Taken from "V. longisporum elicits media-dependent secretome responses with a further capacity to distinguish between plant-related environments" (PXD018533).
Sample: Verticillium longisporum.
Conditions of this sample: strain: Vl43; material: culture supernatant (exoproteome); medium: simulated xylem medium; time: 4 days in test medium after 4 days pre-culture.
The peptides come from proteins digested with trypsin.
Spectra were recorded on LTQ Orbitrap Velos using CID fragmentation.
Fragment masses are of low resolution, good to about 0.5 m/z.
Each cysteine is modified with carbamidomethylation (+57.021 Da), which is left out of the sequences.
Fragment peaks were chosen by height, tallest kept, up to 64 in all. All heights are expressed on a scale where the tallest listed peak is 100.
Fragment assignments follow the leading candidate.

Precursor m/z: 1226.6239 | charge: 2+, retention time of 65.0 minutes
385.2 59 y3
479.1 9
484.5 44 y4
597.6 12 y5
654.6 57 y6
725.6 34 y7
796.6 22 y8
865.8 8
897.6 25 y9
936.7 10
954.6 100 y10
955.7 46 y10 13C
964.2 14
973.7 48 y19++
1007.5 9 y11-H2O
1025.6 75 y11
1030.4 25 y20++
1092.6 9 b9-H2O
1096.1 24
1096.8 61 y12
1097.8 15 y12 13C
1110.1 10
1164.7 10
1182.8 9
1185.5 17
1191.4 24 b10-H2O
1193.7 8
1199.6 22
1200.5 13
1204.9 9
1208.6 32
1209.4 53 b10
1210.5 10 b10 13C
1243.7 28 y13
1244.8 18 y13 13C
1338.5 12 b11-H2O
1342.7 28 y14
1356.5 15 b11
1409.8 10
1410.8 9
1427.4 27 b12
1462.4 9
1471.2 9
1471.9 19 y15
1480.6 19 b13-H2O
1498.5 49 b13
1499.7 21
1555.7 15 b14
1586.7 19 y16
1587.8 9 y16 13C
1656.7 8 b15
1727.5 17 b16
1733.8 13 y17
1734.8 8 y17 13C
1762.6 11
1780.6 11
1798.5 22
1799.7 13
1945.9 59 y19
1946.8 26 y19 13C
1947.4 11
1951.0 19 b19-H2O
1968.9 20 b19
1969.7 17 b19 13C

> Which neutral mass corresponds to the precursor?
2451.233 Da, where the mass equals 2 times (m/z − 1.00728).

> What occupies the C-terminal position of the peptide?
Arginine, R.

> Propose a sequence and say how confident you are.
1) YTELPDFDEVFAAGTAAGLVPIR: very strong

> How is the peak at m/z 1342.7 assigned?
The ion at m/z 1342.7 is y14, corresponding to the last 14 residues (VFAAGTAAGLVPIR), charge 1+.

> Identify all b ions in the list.
b10, b11, b12, b13, b14, b15, b16 and b19.

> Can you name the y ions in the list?
y3, y4, y5, y6, y7, y8, y9, y10, y11, y12, y13, y14, y15, y16, y17, y19 and y20.

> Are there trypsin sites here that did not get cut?
No missed sites.